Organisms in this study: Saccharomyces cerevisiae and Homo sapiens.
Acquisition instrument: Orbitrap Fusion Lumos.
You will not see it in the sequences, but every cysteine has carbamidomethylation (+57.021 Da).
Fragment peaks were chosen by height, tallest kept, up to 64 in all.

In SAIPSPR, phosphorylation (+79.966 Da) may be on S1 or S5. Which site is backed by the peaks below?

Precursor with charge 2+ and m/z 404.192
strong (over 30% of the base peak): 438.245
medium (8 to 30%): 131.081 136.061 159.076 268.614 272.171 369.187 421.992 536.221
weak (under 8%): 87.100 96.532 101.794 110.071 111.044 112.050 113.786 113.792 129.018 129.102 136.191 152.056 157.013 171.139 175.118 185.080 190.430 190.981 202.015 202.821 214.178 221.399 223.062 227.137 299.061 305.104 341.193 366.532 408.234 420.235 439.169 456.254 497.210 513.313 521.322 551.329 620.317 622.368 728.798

Checked against b2 at 159.076, y4²⁺ at 268.614 and y3 at 439.169: S5 fits, no fit for S1. Result: site S5, SAIPS(ph)PR.

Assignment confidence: 0.99
Peak labels: [(131.081, "a2"), (159.076, "b2"), (175.118, "y1"), (268.614, "y4²⁺"), (341.193, "y3-H3PO4"), (439.169, "y3"), (551.329, "y5-H3PO4"), (622.368, "y6-H3PO4")]